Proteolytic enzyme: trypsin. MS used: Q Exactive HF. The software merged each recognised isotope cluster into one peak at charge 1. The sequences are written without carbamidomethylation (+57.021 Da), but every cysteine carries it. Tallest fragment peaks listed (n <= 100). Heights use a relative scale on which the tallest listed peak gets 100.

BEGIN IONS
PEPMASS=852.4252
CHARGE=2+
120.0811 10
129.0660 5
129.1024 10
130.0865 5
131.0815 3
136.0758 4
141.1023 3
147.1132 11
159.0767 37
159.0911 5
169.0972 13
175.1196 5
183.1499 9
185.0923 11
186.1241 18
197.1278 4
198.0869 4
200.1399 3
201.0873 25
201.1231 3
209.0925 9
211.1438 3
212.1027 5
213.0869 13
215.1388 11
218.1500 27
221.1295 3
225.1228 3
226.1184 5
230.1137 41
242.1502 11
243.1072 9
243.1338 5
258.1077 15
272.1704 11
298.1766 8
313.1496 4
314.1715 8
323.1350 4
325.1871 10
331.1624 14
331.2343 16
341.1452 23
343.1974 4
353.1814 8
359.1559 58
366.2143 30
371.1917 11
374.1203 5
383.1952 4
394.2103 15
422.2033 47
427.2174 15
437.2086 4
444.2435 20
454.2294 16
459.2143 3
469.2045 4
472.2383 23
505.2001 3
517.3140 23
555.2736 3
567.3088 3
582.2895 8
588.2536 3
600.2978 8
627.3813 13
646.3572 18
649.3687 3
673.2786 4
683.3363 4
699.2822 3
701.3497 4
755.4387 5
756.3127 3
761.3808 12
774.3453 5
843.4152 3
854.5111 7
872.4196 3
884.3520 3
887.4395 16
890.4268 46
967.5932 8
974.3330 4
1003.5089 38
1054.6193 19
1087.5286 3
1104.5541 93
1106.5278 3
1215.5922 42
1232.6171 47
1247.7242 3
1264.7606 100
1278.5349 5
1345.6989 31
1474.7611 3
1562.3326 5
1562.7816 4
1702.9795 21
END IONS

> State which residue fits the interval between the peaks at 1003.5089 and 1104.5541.
The residue mass of threonine (T) is 101.0477, which matches the gap of 101.0452.

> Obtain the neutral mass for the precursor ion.
(m/z − 1.00728) × 2 = 1702.836 Da.

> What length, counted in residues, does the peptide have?
Number of residues: 15.

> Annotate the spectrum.
| m/z | ion |
|---|---|
| 147.1132 | y1 |
| 218.1500 | y2 |
| 331.2343 | y3 |
| 517.3140 | y4 |
| 646.3572 | y5 |
| 761.3808 | y6 |
| 890.4268 | y7 |
| 1003.5089 | y8 |
| 1104.5541 | y9 |
| 1232.6171 | y10 |
| 1345.6989 | y11 |
| 159.0767 | b2 |
| 230.1137 | b3 |
| 359.1559 | b4 |
| 472.2383 | b5 |
| 600.2978 | b6 |
| 701.3497 | b7 |
| 129.1024 | y1-H2O |
| 130.0865 | y1-NH3 |
| 200.1399 | y2-H2O |
| 201.1231 | y2-NH3 |
| 872.4196 | y7-H2O |
| 437.2086 | y7-NH3 2+ |
| 1087.5286 | y9-NH3 |
| 1215.5922 | y10-NH3 |
| 212.1027 | b3-H2O |
| 341.1452 | b4-H2O |
| 454.2294 | b5-H2O |
| 582.2895 | b6-H2O |
| 683.3363 | b7-H2O |
| 131.0815 | a2 |
| 331.1624 | a4 |
| 444.2435 | a5 |
| 843.4152 | precursor-H2O 2+ |
| 129.0660 | internal-GA |
| 197.1278 | internal-TI-H2O |
| 201.0873 | internal-AE |
| 215.1388 | internal-TI |
| 225.1228 | internal-EL-H2O |
| 242.1502 | internal-LQ |
| 243.1338 | internal-EL |
| 258.1077 | internal-GAE |
| 314.1715 | internal-AEL |
| 325.1871 | internal-LQT-H2O |
| 343.1974 | internal-LQT |
| 353.1814 | internal-ELQ-H2O |
| 371.1917 | internal-ELQ |
| 374.1203 | internal-EDE |
| 159.0911 | Imm-W |

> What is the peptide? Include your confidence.
TGAELQTIEDEWIAK
Conf.: 0.99
Other candidates: none close

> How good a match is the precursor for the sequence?
The error is -3.2 ppm relative to the theoretical m/z of 852.4280.

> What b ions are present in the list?
b2, b3, b4, b5, b6 and b7.

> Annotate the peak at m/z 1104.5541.
m/z 1104.5541, ion y9, the last 9 residues (TIEDEWIAK), charge 1+.